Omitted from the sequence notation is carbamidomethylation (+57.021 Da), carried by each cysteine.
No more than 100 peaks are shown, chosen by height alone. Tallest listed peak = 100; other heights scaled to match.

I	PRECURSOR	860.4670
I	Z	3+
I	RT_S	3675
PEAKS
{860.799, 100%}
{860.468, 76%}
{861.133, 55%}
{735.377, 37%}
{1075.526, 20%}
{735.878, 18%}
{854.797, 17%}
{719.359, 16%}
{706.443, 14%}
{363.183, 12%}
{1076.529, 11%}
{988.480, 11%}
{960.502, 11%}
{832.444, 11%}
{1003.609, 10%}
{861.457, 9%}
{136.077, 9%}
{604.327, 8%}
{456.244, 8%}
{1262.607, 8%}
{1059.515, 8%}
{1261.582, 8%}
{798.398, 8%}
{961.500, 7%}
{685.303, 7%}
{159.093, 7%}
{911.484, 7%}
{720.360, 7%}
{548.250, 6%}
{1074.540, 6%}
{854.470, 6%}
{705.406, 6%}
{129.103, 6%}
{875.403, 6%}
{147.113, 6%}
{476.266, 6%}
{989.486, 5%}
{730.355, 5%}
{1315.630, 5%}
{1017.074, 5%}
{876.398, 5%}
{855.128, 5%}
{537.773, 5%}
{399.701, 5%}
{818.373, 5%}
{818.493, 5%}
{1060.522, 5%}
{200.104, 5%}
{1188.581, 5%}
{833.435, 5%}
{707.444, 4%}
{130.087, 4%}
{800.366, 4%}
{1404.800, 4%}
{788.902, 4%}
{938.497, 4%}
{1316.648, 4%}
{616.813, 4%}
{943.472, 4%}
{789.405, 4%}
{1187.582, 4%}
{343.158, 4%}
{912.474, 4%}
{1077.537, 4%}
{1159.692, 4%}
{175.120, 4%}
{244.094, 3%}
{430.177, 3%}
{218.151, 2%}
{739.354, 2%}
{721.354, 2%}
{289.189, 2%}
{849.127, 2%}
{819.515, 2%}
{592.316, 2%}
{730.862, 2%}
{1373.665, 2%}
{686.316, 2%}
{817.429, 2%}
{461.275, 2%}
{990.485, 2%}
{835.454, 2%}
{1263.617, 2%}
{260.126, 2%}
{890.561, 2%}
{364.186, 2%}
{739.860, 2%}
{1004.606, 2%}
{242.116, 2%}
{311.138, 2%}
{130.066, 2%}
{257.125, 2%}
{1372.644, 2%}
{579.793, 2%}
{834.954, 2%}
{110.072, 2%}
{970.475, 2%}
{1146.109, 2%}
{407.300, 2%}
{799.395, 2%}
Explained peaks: 147.11: y1; 218.15: y2; 289.19: y3; 461.28: y5; 592.32: y6; 705.41: y7; 818.49: y8; 1003.61: y10; 1159.69: y12; 1404.80: y15; 834.95: y17^2+; 548.25: b4; 685.30: b5; 343.16: b5^2+; 798.40: b6; 399.70: b6^2+; 911.48: b7; 456.24: b7^2+; 1074.54: b8; 537.77: b8^2+; 616.81: b10^2+; 739.35: b13^2+; 788.90: b14^2+; 1146.11: b21^2+; 129.10: y1-H2O; 130.09: y1-NH3; 579.79: b9-NH3^2+; 730.36: b13-H2O^2+; 854.47: parent-H2O^3+; 854.80: parent-NH3^3+; 860.47: parent^3+; 110.07: immonium H; 136.08: immonium Y; 730.86: b13-H2O^2+ M+1; 739.86: b13^2+ M+1; 789.41: b14^2+ M+1; 799.40: b6 M+1; 835.45: y17^2+ M+1; 855.13: parent-NH3^3+ M+1; 860.80: parent^3+ M+1; 861.13: parent^3+ M+2; 1004.61: y10 M+1
Leading candidate: ERFDHILYTGSTGVGKIIMTAAAK
Probability: 98%
Theoretical neutral mass: 2578.3577 Da | Precursor mass error: +8.3 ppm | Share of listed intensity explained: 54% | Bond coverage: 17 of 23 | Organism: Homo sapiens

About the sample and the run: The origin of the sample is Homo sapiens. Digest: trypsin. Fragmentation = HCD.